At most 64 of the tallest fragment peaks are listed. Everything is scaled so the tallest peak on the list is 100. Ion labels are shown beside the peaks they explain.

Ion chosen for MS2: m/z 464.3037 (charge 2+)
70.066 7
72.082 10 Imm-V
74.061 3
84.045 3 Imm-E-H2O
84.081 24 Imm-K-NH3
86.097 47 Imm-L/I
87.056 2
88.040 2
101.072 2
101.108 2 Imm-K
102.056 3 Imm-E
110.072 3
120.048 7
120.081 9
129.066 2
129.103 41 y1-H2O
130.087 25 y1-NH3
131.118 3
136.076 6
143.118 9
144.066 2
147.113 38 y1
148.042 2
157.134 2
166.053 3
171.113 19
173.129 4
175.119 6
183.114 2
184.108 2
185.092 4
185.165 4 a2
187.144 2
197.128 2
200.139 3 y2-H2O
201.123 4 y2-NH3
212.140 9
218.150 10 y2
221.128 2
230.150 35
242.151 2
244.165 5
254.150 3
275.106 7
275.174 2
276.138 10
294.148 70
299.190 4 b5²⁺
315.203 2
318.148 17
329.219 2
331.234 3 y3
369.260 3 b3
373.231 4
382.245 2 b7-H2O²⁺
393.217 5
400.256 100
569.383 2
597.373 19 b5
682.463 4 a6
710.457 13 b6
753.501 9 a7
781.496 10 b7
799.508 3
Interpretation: IVRVELAK
Assignment confidence: 95%
Calculated monoisotopic mass: 926.5913 Da
Mass error: +1.7 ppm
Explained intensity: 42%
Bonds covered: 4 of 7
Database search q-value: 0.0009
Protein match: Large ribosomal subunit protein eL14 (rpl-14, Q9XVE9)
Protein's organism: Caenorhabditis elegans
Measured neutral mass: 926.593 Da
Order not fixed by the main ion series: I1-R3, V4-E5

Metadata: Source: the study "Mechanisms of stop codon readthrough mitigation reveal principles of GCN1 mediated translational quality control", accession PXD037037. The study's record names Caenorhabditis elegans and Homo sapiens. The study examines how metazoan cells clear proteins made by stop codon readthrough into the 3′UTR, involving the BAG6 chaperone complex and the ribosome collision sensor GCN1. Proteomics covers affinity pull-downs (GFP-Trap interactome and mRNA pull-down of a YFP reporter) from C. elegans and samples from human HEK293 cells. Protein digestion was performed with trypsin. Instrument: Q Exactive HF (fragmentation by HCD).